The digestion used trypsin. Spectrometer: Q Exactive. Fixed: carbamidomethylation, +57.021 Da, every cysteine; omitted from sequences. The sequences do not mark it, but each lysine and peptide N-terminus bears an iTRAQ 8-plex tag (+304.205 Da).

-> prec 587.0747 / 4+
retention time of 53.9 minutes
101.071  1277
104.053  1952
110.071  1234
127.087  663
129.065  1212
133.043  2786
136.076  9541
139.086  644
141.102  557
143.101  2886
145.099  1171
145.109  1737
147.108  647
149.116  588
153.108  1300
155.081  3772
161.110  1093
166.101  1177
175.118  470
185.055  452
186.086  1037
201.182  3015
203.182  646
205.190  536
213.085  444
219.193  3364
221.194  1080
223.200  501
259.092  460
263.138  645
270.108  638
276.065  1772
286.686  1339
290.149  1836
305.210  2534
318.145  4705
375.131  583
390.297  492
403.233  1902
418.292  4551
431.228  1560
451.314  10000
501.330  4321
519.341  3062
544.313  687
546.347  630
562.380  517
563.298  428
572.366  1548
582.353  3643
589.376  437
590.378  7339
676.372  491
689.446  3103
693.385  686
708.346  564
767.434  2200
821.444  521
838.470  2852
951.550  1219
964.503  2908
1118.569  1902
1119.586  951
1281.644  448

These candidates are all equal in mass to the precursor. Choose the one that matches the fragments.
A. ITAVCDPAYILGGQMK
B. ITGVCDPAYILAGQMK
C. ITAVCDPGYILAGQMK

Pick C, ITAVCDPGYILAGQMK. Ion matches (b and y): 8 for A, 10 for B and 12 for C.

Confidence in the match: 99%
Ions assigned: 101.071 is immonium Q, 104.053 is immonium M, 127.087 is PG-CO internal, 129.065 is AG internal, 133.043 is immonium C(cam), 136.076 is immonium Y, 155.081 is PG internal, 186.086 is GQ internal, 213.085 is DP internal, 270.108 is DPG internal, 276.065 is CD internal, 305.210 is tag ion, 318.145 is PGY internal, 375.131 is VCD internal, 390.297 is a1, 418.292 is b1, 431.228 is PGYI internal, 451.314 is y1, 501.330 is b2-H2O, 519.341 is b2, 544.313 is PGYIL internal, 562.380 is a3, 572.366 is b3-H2O, 582.353 is y2, 590.378 is b3, 689.446 is b4, 693.385 is y3-NH3, 767.434 is y4, 821.444 is y5-NH3, 838.470 is y5, 951.550 is y6, 964.503 is b6, 1118.569 is b8, 1281.644 is b9